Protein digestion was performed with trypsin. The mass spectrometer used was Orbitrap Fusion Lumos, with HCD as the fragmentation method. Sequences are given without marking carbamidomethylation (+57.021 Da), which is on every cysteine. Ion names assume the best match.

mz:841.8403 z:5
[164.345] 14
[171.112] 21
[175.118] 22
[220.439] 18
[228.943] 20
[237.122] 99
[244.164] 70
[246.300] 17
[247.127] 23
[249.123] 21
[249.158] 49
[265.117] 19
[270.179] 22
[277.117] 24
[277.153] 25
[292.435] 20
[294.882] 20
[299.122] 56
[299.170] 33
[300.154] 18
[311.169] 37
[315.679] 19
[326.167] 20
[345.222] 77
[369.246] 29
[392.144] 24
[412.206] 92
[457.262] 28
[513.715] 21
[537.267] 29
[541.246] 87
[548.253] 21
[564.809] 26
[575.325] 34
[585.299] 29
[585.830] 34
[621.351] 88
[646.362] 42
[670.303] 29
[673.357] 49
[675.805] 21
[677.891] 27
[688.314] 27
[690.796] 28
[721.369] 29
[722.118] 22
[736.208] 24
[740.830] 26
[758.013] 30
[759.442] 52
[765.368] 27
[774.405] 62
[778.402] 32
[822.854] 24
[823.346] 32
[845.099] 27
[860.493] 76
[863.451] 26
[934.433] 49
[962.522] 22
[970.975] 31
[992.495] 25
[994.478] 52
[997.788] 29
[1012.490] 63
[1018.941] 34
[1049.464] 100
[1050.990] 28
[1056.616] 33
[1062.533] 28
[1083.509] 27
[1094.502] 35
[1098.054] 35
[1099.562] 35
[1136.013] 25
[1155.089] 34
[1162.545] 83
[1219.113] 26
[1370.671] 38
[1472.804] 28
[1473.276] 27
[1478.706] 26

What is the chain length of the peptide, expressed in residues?
It has 39 residues.

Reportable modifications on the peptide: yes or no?
Negative.

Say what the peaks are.
175.12: y1
270.18: int. VAV
299.17: int. NAL
311.17: int. PVN
345.22: y3
369.25: int. LAAL
575.33: b5
585.83: b11^2+
621.35: b12^2+
646.36: b6
673.36: y6
677.89: b13^2+
759.44: b7
774.41: y7
860.49: b8
934.43: y8
1049.46: y9
1056.62: b10
1062.53: y19^2+
1098.05: y20^2+
1162.55: y10
1219.11: y22^2+

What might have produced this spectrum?
INPHIAITPVNALLDDAELAALIAEHDLVLDCTDNVAVR
Confidence: 0.99

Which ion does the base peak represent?
Ion: y9. m/z: 1049.464. Corresponds to the last 9 residues (DCTDNVAVR), charge 1+.

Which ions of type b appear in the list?
b5, b6, b7, b8, b10, b11, b12 and b13.